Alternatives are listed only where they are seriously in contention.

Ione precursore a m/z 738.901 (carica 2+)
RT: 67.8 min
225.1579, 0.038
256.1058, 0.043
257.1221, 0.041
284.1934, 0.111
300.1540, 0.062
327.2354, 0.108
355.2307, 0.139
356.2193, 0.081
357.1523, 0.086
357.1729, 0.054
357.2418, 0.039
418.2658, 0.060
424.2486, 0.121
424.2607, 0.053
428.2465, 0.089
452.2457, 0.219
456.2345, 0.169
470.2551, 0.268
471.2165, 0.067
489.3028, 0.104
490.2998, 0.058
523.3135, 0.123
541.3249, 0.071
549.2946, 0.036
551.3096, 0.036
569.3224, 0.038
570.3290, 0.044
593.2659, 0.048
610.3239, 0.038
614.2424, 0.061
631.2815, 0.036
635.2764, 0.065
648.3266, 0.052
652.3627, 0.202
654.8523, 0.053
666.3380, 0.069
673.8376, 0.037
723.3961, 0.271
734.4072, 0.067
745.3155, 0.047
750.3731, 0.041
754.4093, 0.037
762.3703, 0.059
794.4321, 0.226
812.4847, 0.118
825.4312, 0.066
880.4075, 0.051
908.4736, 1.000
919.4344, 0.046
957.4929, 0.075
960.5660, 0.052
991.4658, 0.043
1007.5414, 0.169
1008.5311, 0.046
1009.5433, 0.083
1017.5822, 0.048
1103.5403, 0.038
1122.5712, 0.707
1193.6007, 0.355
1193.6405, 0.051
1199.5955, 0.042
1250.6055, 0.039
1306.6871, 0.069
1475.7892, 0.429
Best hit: LGLADVNAAYAGTLK - 0.99
Molecular formula: C66H109N17O21 | Calculated mass: 1475.7984 Da | Taxon: Bos taurus
Ion assignments: {"y9": 908.4736, "y11": 1122.5712, "y12": 1193.6007, "y7": 723.3961, "b5": 470.2551, "y8": 794.4321, "b5-H2O": 452.2457, "y6": 652.3627, "y10": 1007.5414, "b4": 355.2307, "b3": 284.1934, "a4": 327.2354, "y5": 489.3028, "a6": 541.3249, "y13": 1306.6871, "b7-NH3": 666.3380, "b9": 825.4312, "int(LAD)": 300.1540, "y4": 418.2658, "int(GLAD)": 357.1729, "b13-H2O": 1199.5955, "int(NAA)": 257.1221, "b6": 569.3224, "y14-NH3^2+": 673.8376, "b8": 754.4093, "b6-H2O": 551.3096}

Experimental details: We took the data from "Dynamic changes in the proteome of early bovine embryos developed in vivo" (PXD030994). organism=Bos taurus. Recorded for this sample: strain: Holstein (donor dams); material: pooled embryos; setting: developed in vivo; time: blastocyst. Protein cleavage by trypsin. Spectra from timsTOF Pro.